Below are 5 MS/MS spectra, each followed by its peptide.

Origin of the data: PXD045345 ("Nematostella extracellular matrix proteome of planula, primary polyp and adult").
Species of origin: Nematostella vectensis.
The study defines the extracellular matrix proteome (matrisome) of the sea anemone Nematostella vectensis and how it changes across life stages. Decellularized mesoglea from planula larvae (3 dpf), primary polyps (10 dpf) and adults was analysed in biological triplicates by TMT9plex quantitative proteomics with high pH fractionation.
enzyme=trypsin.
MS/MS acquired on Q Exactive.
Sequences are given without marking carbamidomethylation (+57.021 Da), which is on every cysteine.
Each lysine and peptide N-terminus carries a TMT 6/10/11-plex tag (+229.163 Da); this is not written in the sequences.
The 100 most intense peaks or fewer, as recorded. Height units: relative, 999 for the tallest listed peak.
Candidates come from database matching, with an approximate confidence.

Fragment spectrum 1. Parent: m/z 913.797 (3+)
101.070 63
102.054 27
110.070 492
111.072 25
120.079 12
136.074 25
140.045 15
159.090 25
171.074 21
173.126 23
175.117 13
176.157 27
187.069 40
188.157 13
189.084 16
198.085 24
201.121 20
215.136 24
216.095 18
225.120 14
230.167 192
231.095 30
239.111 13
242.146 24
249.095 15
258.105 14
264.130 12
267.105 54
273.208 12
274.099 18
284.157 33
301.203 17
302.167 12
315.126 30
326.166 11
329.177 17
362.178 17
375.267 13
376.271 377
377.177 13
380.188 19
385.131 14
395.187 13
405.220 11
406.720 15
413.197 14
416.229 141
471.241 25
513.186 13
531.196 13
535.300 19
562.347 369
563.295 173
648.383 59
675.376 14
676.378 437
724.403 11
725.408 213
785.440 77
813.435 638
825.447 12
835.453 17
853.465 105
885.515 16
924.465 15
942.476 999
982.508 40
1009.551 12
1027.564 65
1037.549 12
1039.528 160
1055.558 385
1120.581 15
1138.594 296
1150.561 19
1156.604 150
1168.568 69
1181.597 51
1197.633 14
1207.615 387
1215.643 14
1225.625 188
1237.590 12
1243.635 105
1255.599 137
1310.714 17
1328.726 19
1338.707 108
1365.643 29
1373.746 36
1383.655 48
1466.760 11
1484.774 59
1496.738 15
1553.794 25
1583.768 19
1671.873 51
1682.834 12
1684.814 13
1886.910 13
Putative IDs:
* ADFIHELTSLQSEGEQYWK (prob. 99%)
Assignments: 942.476 (b6) | 813.435 (b5) | 110.070 (H immonium) | 676.378 (b4) | 1055.558 (b7) | 376.271 (y1) | 562.347 (y2) | 1138.594 (b8-H2O) | 725.408 (y3) | 230.167 (tag ion) | 1225.625 (b9-H2O) | 563.295 (b3) | 1039.528 (y6) | 1156.604 (b8) | 416.229 (b2) | 1255.599 (y8) | 1338.707 (b10-H2O) | 853.465 (y4) | 1243.635 (b9) | 785.440 (a5) | 1168.568 (y7) | 1027.564 (a7) | 101.070 (Q immonium) | 648.383 (a4) | 1484.774 (b11) | 267.105 (int(HE)) | 1383.655 (y9) | 187.069 (int(EG)) | 982.508 (y5) | 284.157 (int(LTS-H2O)) | 315.126 (int(GEQ)) | 1365.643 (y9-H2O) | 102.054 (E immonium) | 136.074 (Y immonium) | 159.090 (W immonium) | 1553.794 (b12-H2O) | 111.072 (H immonium iso1) | 242.146 (int(LQ)) | 198.085 (int(QS-H2O)) | 215.136 (int(LT)) | 173.126 (int(SL-CO)) | 171.074 (int(TS-H2O)) | 201.121 (int(SL)) | 1150.561 (y7-H2O) | 535.300 (a3) | 1583.768 (y11) | 380.188 (int(IHE)) | 216.095 (int(QS)) | 274.099 (int(SEG)) | 329.177 (int(SLQ)) | 301.203 (b1) | 362.178 (int(IHE-H2O)) | 835.453 (y4-H2O) | 189.084 (int(TS)) | 249.095 (int(HE-H2O)) | 924.465 (b6-H2O) | 1496.738 (y10) | 258.105 (int(EQ)) | 1215.643 (a9) | 239.111 (int(HE-CO)) | 1886.910 (b15) | 1684.814 (y12) | 120.079 (F immonium) | 302.167 (int(LTS)) | 273.208 (a1) | 1237.590 (y8-H2O) | 1682.834 (b13-H2O) | 1037.549 (b7-H2O) | 1466.760 (b11-H2O)

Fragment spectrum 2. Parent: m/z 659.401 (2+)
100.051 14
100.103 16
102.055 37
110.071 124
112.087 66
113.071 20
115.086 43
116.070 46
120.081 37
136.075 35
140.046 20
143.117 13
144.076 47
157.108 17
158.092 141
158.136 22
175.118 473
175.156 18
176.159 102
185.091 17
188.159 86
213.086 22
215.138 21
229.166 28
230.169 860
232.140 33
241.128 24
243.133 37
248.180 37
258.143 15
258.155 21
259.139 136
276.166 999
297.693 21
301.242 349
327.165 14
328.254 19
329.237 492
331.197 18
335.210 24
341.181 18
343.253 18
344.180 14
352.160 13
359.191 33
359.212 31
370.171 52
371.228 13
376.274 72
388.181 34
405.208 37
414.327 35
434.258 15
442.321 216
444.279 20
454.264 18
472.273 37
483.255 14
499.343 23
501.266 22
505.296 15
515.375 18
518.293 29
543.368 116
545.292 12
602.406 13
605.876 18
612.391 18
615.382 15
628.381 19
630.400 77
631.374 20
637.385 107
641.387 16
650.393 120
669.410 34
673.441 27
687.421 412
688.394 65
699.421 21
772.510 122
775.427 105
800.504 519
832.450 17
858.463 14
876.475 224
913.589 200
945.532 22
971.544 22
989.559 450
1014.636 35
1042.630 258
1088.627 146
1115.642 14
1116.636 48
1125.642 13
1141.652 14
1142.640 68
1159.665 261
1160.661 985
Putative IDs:
* VLTSGIIETR (prob. 99%)
Assignments: 276.166 (y2) | 230.169 (tag ion) | 800.504 (b6) | 329.237 (b1) | 175.118 (y1) | 989.559 (y9) | 687.421 (b5) | 301.242 (a1) | 1042.630 (b8) | 876.475 (y8) | 442.321 (b2) | 913.589 (b7) | 158.092 (y1-NH3) | 259.139 (y2-NH3) | 772.510 (a6) | 650.393 (prec-H2O(2+)) | 543.368 (b3) | 775.427 (y7) | 630.400 (b4) | 112.087 (R-NH3 immonium) | 688.394 (y6) | 405.208 (y3) | 243.133 (int(IE)) | 102.055 (E immonium) | 1014.636 (a8) | 414.327 (a2) | 669.410 (b5-H2O) | 388.181 (y3-NH3) | 359.191 (int(LTSG)) | 518.293 (y4) | 501.266 (y4-NH3) | 971.544 (y9-H2O) | 258.155 (y2-H2O) | 215.138 (int(LT)) | 631.374 (y5) | 515.375 (a3) | 612.391 (b4-H2O) | 157.108 (y1-H2O) | 258.143 (int(SGI)) | 858.463 (y8-H2O) | 344.180 (int(IET)) | 371.228 (int(SGII)) | 602.406 (a4)

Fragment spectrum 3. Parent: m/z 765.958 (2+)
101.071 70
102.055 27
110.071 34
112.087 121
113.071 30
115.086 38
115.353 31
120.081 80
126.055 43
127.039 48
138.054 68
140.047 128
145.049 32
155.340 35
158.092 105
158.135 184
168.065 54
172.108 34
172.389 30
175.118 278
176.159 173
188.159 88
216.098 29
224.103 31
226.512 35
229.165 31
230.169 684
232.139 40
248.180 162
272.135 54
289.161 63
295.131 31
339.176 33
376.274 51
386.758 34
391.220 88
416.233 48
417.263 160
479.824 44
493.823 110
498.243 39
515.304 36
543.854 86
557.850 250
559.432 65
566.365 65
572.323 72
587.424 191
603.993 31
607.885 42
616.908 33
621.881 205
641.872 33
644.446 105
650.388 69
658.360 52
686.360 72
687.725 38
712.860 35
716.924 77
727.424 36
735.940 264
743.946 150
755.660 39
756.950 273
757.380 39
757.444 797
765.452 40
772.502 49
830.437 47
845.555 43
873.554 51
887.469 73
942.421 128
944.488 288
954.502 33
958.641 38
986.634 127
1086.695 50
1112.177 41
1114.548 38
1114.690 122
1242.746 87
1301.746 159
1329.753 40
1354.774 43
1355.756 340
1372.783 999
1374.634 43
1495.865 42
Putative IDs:
* KGGATLQQGGR (prob. 99%)
Assignments: 757.444 (prec-NH3(2+)) | 230.169 (tag ion) | 944.488 (y10) | 175.118 (y1) | 756.950 (prec-H2O(2+)) | 557.850 (b7(2+)) | 621.881 (b8(2+)) | 587.424 (b1) | 986.634 (b6) | 1114.690 (b7) | 112.087 (R-NH3 immonium) | 493.823 (b6(2+)) | 158.092 (y1-NH3) | 644.446 (b2) | 1242.746 (b8) | 887.469 (y9) | 101.071 (Q immonium) | 650.388 (b9(2+)) | 559.432 (a1) | 289.161 (y3) | 272.135 (y3-NH3) | 658.360 (y6) | 873.554 (b5) | 1086.695 (a7) | 772.502 (b4) | 830.437 (y8) | 845.555 (a5) | 232.139 (y2) | 958.641 (a6) | 641.872 (b9-NH3(2+))

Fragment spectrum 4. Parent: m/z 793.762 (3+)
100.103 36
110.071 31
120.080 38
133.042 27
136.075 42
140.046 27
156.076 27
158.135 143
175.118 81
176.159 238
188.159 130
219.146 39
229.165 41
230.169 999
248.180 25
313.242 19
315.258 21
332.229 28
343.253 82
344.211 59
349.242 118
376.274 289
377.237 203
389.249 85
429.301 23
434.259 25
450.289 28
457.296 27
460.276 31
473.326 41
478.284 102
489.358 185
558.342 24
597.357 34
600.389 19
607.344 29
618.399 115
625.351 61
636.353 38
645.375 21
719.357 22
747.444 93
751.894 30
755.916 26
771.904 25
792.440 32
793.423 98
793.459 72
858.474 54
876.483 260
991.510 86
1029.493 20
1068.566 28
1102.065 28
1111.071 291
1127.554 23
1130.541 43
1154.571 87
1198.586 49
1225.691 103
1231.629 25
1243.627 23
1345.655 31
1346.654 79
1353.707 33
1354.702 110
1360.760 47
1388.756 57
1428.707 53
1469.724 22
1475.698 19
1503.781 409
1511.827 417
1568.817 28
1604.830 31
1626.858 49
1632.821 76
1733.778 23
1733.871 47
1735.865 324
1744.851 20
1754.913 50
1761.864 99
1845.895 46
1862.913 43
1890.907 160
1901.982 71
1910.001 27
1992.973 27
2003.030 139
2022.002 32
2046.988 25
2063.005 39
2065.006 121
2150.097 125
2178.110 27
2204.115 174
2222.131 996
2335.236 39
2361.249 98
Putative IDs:
* FTFQDKYDEEELK (prob. 99%)
Assignments: 230.169 (tag ion) | 1511.827 (y8) | 1503.781 (b8) | 376.274 (y1) | 876.483 (y5) | 377.237 (b1) | 489.358 (y2) | 1890.907 (b11) | 2003.030 (y12) | 349.242 (a1) | 618.399 (y3) | 1225.691 (b6) | 478.284 (b2) | 1761.864 (b10) | 747.444 (y4) | 1154.571 (y7) | 991.510 (y6) | 1632.821 (b9) | 1901.982 (y11) | 625.351 (b3) | 1388.756 (b7) | 858.474 (y5-H2O) | 1754.913 (y10) | 1626.858 (y9) | 1733.871 (a10) | 1360.760 (a7) | 1862.913 (a11) | 136.075 (Y immonium) | 120.080 (F immonium) | 636.353 (int(DKY)) | 597.357 (a3) | 1604.830 (a9) | 460.276 (b2-H2O) | 607.344 (b3-H2O) | 450.289 (a2) | 1744.851 (b10-NH3) | 600.389 (y3-H2O)

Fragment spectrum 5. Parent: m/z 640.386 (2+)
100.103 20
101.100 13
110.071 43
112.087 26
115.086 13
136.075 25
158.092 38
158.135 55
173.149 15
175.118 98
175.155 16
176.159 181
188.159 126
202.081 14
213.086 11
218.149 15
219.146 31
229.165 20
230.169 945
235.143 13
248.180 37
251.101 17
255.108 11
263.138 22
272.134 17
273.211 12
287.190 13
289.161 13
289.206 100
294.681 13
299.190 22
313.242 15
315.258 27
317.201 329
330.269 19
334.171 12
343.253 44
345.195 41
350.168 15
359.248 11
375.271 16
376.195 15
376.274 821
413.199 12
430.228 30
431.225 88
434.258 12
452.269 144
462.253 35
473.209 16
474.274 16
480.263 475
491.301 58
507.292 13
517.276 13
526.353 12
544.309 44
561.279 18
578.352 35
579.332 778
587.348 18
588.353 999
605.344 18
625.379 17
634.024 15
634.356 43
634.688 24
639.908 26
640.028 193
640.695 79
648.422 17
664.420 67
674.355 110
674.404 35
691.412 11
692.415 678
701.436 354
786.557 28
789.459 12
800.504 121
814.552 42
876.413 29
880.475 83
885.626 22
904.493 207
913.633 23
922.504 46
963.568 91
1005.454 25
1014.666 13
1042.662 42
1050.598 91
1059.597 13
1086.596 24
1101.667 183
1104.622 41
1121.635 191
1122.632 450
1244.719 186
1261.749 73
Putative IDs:
* SYVLPDK (prob. 99%)
Assignments: 588.353 (y3) | 230.169 (tag ion) | 376.274 (y1) | 579.332 (b3) | 692.415 (b4) | 480.263 (b2) | 701.436 (y4) | 317.201 (b1) | 904.493 (b6) | 452.269 (a2) | 800.504 (y5) | 289.206 (a1) | 963.568 (y6) | 664.420 (a4) | 491.301 (y2) | 462.253 (b2-H2O) | 674.404 (b4-H2O) | 136.075 (Y immonium) | 263.138 (int(YV)) | 474.274 (y2-NH3) | 235.143 (int(YV-CO)) | 213.086 (int(PD)) | 359.248 (y1-NH3)